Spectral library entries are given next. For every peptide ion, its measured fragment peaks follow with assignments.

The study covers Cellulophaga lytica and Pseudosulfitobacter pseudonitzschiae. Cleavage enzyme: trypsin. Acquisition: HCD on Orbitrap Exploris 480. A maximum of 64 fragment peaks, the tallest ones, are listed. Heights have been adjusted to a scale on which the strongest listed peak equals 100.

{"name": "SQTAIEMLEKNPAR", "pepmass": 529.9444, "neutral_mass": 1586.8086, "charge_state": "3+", "ions": {"104.053": [5, "M immonium"], "105.066": 59, "129.102": 13, "145.097": [7, "int(TA-CO)"], "157.134": [13, "int(AI-CO)"], "164.035": 5, "173.092": [14, "int(TA)"], "175.119": [12, "y1"], "181.061": 22, "185.128": [12, "int(AI)"], "188.103": [5, "a2"], "199.071": [12, "b2-NH3"], "216.098": [54, "b2"], "240.134": 5, "243.134": [10, "int(IE)"], "286.177": [8, "int(TAI)"], "293.178": [5, "y5 2+"], "299.135": [6, "b3-H2O"], "300.119": [3, "b3-NH3"], "314.170": [7, "int(AIE)"], "317.145": [8, "b3"], "343.209": [24, "y3"], "369.212": 4, "370.172": [4, "b4-H2O"], "374.175": [7, "int(IEM)"], "397.208": 6, "400.203": 5, "414.240": [7, "y7 2+"], "415.219": [11, "int(TAIE)"], "445.250": 6, "457.252": [36, "y4"], "479.761": [27, "y8 2+"], "488.926": 7, "494.931": 9, "506.586": 4, "508.592": 7, "512.265": 5, "518.264": 18, "523.621": 8, "523.948": 10, "526.254": 4, "535.277": [12, "y9-H2O 2+"], "544.282": [35, "y9 2+"], "546.259": 5, "558.336": 9, "585.347": [30, "y5"], "600.824": [49, "y10 2+"], "629.372": 10, "636.342": [48, "y11 2+"], "665.865": 7, "677.865": [8, "y12-H2O 2+"], "678.350": [6, "y12-NH3 2+"], "686.867": [100, "y12 2+"], "714.389": [45, "y6"], "733.379": 5, "742.382": [24, "y13-NH3 2+"], "743.418": 16, "827.474": [38, "y7"], "874.454": 17, "945.499": 11, "958.515": [34, "y8"], "1069.542": [3, "y9-H2O"], "1087.560": [38, "y9"], "1200.633": [7, "y10"]}}
Posterior probability: 0.99